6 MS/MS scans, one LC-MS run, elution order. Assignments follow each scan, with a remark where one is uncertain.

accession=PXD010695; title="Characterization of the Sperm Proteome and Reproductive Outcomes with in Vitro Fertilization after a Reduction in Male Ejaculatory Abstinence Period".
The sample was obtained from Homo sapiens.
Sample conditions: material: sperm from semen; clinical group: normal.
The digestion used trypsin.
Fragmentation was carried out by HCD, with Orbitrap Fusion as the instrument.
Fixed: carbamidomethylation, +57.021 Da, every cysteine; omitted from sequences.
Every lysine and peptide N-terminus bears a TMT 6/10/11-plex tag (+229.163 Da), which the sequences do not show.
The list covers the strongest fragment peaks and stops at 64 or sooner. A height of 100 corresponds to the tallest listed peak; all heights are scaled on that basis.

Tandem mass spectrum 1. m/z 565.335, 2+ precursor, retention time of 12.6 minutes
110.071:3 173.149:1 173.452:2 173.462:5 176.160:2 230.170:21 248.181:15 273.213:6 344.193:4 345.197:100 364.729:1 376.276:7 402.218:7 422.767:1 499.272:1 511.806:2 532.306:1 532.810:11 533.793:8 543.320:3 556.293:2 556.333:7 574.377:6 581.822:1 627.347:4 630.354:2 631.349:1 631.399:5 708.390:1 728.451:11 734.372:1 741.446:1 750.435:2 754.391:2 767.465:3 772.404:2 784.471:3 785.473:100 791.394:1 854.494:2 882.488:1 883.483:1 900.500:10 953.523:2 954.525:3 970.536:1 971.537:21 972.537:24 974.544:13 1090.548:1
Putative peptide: N[Deamidated]GPGPTK
Est. probability: 98%
Other candidates: none close
Modifications: deamidation on N1
Chemical formula: C44[13C]8H86N10[15N]2O15
Protein match: Fibronectin (FN1, P02751)
Position in protein: 1671-1677
Fragment assignments: 230.170 [whole tag], 345.197 [b(1)+], 364.729 [y(5)++], 376.276 [y(1)+], 402.218 [b(2)+], 499.272 [b(3)+], 556.293 [b(4)+], 556.333 [parent-H2O++], 574.377 [y(3)+], 631.399 [y(4)+], 728.451 [y(5)+], 754.391 [b(6)+], 767.465 [y(6)-H2O+], 785.473 [y(6)+]

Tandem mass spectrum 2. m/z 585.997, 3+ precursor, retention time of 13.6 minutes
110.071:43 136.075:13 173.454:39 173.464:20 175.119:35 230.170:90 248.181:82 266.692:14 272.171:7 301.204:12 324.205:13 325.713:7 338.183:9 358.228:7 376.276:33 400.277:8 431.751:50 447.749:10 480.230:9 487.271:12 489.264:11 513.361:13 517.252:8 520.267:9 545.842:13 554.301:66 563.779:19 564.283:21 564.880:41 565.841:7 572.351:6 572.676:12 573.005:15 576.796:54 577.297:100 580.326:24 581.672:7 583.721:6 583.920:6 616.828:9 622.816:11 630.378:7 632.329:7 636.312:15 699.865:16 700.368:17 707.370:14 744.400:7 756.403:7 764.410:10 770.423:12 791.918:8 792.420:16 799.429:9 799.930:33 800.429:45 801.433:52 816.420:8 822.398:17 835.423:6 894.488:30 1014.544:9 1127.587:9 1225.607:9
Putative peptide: LGIHEDSQN[Deamidated]RK
Est. probability: 99%
Other candidates: none close
Modifications: deamidation on N9
Chemical formula: C69[13C]8H128N20[15N]2O24
Protein match: Heat shock protein HSP 90-alpha (HSP90AA1, P07900)
Position in protein: 447-457
Fragment assignments: 110.071 [immonium H], 230.170 [whole tag], 266.692 [y(2)++], 324.205 [y(3)++], 325.713 [b(4)++], 376.276 [y(1)+], 400.277 [b(2)+], 431.751 [y(5)++], 447.749 [b(6)++], 489.264 [y(6)++], 513.361 [b(3)+], 580.326 [parent-NH3+++], 630.378 [y(3)-NH3+], 707.370 [y(10)++], 894.488 [b(6)+], 1225.607 [y(8)-H2O+]

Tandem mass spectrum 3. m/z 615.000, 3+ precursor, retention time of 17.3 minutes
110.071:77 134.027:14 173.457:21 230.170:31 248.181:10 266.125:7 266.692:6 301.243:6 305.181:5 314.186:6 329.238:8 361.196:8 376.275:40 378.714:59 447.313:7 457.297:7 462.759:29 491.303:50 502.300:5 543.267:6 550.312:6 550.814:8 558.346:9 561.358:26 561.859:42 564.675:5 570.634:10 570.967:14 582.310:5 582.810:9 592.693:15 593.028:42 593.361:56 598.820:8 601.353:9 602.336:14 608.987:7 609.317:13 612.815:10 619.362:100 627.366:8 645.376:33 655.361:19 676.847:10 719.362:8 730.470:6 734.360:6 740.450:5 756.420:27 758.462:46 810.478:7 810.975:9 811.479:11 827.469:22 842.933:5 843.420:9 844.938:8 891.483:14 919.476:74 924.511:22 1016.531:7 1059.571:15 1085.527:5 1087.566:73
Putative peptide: VQTSLCPAHQDK picked at isotope +1
Est. probability: 30%
Other candidates: none close
Fragment assignments: 110.071 [immonium H], 230.170 [whole tag], 266.125 [HQ internal], 301.243 [a(1)+], 329.238 [b(1)+], 376.275 [y(1)+], 378.714 [y(4)++], 457.297 [b(2)+], 462.759 [y(6)++], 491.303 [y(2)+], 558.346 [b(3)+], 601.353 [y(3)-H2O+], 602.336 [y(3)-NH3+], 619.362 [y(3)+], 627.366 [b(4)-H2O+], 645.376 [b(4)+], 730.470 [a(5)+], 740.450 [b(5)-H2O+], 756.420 [y(4)+], 758.462 [b(5)+], 924.511 [y(6)+]

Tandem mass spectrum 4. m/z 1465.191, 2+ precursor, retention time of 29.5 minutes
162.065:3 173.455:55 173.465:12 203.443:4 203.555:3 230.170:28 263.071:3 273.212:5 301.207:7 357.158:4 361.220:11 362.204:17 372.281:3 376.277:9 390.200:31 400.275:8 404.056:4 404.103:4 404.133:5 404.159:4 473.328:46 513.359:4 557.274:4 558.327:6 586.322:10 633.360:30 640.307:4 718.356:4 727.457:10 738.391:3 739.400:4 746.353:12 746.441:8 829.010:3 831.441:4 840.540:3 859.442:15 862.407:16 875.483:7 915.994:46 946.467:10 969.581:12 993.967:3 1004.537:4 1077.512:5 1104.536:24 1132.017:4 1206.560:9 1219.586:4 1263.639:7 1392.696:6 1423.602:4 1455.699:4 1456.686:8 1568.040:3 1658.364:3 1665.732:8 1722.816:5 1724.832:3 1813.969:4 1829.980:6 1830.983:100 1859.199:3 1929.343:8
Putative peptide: CPVCLSMEGCLEGTTEEICPK picked at isotope +1
Est. probability: 99%
Other candidates: none close
Modifications: only the fixed ones
Chemical formula: C115[13C]8H204N28[15N]2O41S5
Protein match: CD177 antigen (CD177, Q8N6Q3)
Position in protein: 133-153
Fragment assignments: 230.170 [whole tag], 357.158 [PVC internal], 362.204 [a(1)+], 376.277 [y(1)+], 390.200 [b(1)+], 473.328 [y(2)+], 557.274 [PVCLS internal], 558.327 [a(3)+], 586.322 [b(3)+], 633.360 [y(3)+], 718.356 [a(4)+], 746.353 [b(4)+], 746.441 [y(4)+], 831.441 [a(5)+], 859.442 [b(5)+], 875.483 [y(5)+], 946.467 [b(6)+], 1004.537 [y(6)+], 1077.512 [b(7)+], 1206.560 [b(8)+], 1263.639 [y(9)+], 1392.696 [y(10)+], 1423.602 [b(10)+], 1455.699 [parent-H2O++], 1665.732 [b(12)+], 1722.816 [y(13)+]

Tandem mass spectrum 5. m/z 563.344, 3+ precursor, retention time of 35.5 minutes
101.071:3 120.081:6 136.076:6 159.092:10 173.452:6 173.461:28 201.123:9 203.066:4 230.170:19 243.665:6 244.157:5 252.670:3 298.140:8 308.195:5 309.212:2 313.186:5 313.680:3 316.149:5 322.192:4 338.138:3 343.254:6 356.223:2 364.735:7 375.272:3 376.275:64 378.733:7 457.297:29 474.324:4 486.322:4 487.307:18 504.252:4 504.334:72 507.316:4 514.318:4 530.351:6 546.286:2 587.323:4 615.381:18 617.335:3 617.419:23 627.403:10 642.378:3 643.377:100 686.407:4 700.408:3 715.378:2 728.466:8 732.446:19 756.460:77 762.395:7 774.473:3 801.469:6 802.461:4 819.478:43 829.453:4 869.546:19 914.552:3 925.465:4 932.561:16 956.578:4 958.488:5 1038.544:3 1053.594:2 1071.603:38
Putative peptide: LNWLLSDLQK
Est. probability: 99%
Other candidates: none close
Modifications: only the fixed ones
Chemical formula: C73[13C]8H132N16[15N]2O20
Protein match: A-kinase anchor protein 4 (AKAP4, Q5JQC9)
Position in protein: 111-120
Fragment assignments: 101.071 [immonium Q], 159.092 [immonium W], 201.123 [LS internal], 203.066 [SD internal], 230.170 [whole tag], 244.157 [y(2)-NH3++], 252.670 [y(2)++], 298.140 [LSD-H2O internal], 309.212 [y(3)++], 316.149 [LSD internal], 343.254 [b(1)+], 376.275 [y(1)+], 457.297 [b(2)+], 486.322 [y(2)-H2O+], 487.307 [y(2)-NH3+], 504.334 [y(2)+], 514.318 [y(7)-H2O++], 615.381 [a(3)+], 617.419 [y(3)+], 643.377 [b(3)+], 728.466 [a(4)+], 732.446 [y(4)+], 756.460 [b(4)+], 801.469 [y(5)-H2O+], 819.478 [y(5)+], 869.546 [b(5)+], 914.552 [y(6)-H2O+], 932.561 [y(6)+], 956.578 [b(6)+], 1053.594 [b(7)-H2O+], 1071.603 [b(7)+]

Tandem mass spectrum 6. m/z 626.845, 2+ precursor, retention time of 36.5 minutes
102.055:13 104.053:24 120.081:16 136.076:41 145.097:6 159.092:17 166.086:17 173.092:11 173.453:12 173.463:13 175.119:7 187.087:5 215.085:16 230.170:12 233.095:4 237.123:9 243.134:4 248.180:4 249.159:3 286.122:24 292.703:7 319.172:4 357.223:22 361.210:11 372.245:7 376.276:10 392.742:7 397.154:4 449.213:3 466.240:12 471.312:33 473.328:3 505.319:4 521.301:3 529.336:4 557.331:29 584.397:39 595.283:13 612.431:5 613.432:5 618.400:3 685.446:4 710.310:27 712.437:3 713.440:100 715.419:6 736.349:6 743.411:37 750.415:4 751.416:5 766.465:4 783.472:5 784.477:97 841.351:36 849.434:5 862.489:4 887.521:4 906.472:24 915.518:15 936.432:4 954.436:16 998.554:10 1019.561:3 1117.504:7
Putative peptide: AAVLEAMTAF
Est. probability: 99%
Other candidates: none close
Modifications: only the fixed ones
Chemical formula: C54[13C]4H94N11[15N]O16S
Protein match: Delta-aminolevulinic acid dehydratase (ALAD, P13716)
Position in protein: 298-307
Fragment assignments: 102.055 [immonium E], 104.053 [immonium M], 120.081 [immonium F], 145.097 [TA-CO internal], 166.086 [y(1)+], 173.092 [TA internal], 215.085 [MT-H2O internal], 230.170 [whole tag], 233.095 [MT internal], 237.123 [y(2)+], 243.134 [LE internal], 372.245 [b(2)+], 471.312 [b(3)+], 584.397 [b(4)+], 685.446 [a(5)+], 713.440 [b(5)+], 766.465 [b(6)-H2O+], 784.477 [b(6)+], 887.521 [a(7)+], 915.518 [b(7)+], 998.554 [b(8)-H2O+]